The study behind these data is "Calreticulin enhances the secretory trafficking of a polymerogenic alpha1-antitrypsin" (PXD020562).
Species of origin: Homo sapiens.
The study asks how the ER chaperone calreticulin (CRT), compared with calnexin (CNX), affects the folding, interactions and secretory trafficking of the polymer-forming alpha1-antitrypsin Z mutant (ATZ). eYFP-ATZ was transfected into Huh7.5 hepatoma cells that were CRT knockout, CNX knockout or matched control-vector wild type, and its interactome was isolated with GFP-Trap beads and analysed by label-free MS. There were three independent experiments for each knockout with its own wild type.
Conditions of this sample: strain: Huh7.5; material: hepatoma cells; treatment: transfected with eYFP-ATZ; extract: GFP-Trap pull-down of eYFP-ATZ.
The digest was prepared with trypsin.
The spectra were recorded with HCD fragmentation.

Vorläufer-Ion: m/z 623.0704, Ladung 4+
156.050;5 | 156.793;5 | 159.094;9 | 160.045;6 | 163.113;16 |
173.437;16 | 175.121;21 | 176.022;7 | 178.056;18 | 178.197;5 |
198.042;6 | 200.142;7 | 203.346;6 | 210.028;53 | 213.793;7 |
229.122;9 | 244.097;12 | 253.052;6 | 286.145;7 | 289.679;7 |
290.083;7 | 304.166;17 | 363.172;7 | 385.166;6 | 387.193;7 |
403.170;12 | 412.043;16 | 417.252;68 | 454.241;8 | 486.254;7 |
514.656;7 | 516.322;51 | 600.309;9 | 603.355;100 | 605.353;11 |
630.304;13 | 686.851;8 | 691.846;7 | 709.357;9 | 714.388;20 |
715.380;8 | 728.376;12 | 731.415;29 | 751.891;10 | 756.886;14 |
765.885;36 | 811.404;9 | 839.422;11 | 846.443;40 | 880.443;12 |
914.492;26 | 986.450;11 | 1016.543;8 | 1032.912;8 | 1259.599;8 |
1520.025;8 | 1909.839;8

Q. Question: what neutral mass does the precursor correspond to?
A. 2488.252 Da, obtained as 4 × (m/z − 1.00728).

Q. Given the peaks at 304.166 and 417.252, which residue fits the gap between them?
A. Spacing 113.086 -> leucine or isoleucine (L/I), residue mass 113.084.

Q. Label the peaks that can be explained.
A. 175.121 y1; 304.166 y2; 417.252 y3; 516.322 y4; 603.355 y5; 731.415 y6; 846.443 y7; 1016.543 y9; 600.309 b5; 1259.599 b10; 630.304 b10++; 686.851 b11++; 765.885 b13++; 714.388 y6-NH3; 728.376 b12-H2O++; 756.886 b13-H2O++; 229.122 int. ID; 244.097 int. NE; 286.145 int. GID; 290.083 int. C[+57.0215]E; 387.193 int. TGID; 403.170 int. EIC[+57.0215]

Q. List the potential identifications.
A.
1) DKNELKEIC[+57.0215]ELTGIDQSVLER: secure, 99%

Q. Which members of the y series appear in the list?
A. y1, y2, y3, y4, y5, y6, y7 and y9.